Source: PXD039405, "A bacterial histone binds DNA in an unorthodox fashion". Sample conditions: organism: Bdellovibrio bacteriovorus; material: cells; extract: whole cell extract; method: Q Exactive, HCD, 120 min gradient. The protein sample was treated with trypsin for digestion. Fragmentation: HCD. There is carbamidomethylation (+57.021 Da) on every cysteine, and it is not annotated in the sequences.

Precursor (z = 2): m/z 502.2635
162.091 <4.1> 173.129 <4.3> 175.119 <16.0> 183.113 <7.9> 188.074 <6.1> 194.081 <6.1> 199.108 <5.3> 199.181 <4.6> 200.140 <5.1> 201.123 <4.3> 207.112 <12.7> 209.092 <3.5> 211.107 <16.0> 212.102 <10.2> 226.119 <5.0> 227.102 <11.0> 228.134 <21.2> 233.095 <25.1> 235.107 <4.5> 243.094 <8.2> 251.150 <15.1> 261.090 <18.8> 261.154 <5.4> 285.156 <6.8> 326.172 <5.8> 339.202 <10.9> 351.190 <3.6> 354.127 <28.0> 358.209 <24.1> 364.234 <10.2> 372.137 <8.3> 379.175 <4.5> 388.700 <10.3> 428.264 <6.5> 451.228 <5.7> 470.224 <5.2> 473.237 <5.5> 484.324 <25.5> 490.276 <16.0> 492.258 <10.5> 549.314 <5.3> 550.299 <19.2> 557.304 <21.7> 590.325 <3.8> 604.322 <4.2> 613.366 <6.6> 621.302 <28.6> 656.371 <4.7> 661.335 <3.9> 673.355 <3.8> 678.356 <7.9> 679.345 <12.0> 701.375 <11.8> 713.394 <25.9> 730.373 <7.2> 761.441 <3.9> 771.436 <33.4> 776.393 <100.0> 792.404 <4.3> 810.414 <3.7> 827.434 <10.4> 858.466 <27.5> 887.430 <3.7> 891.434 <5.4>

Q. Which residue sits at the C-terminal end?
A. Arginine (R).

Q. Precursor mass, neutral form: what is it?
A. It is 1002.512 Da, since (m/z − 1.00728) × 2 gives that value.

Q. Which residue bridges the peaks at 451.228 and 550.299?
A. Gap: 99.071 | Match: valine (V) | Residue mass: 99.068

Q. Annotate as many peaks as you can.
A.
* 175.119 = y1
* 451.228 = y3
* 550.299 = y4
* 679.345 = y5
* 776.393 = y6
* 388.700 = y6^2
* 228.134 = b2
* 661.335 = y5-18
* 887.430 = y7-17
* 211.107 = b2-17
* 200.140 = a2
* 326.172 = PEV internal
* 473.237 = PEVF internal

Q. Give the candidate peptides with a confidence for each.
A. VQPEVFER
Probability correct: 98%

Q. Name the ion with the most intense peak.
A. The peak at m/z 776.393 comes from y6, that is, the last 6 residues (PEVFER), charge 1+.

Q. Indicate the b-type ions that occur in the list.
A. b2.

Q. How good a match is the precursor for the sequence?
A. That is an error of -1.0 ppm, since the calculated m/z is 502.2640.